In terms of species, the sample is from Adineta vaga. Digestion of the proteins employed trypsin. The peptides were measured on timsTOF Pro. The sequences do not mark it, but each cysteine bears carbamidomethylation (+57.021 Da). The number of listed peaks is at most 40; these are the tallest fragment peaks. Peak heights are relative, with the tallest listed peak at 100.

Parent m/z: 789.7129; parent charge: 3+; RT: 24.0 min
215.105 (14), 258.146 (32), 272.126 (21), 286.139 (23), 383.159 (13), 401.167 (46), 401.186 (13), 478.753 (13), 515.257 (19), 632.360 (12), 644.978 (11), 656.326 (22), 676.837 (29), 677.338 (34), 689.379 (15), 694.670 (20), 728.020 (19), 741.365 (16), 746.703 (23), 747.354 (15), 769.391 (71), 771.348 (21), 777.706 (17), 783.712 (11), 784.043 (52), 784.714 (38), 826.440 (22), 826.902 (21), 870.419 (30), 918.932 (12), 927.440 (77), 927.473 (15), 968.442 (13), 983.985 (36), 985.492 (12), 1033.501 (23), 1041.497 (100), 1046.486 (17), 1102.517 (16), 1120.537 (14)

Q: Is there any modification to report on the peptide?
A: Yes. To report: acetylation on the N-terminus.

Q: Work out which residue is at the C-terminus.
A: It is lysine (K).

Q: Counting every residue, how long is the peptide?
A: 21 residues long.

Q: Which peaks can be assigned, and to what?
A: 632.360 [y(5)], 689.379 [y(6) +G], 826.440 [y(7) +H], 676.837 [y(11)++], 769.391 [y(13)++ +GK], 826.902 [y(14)++ +D], 870.419 [y(15)++ +S], 927.440 [y(16)++ +N], 983.985 [y(17)++ +L], 1041.497 [y(18)++ +D], 694.670 [y(18)+++], 286.139 [b(3) +[+42.0106]-SGV], 401.167 [b(4) +D], 771.348 [b(14)++], 1046.486 [b(19)++], 918.932 [y(16)-NH3++], 383.159 [b(4)-H2O], 258.146 [a(3)], 783.712 [precursor-H2O+++], 784.043 [precursor-NH3+++], 272.126 [int(GVD)], 677.338 [y(11)++ iso1]

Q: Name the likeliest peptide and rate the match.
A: [+42.0106]-SGVDLNSDGKPYHEHGDKIEK
Match confidence: very high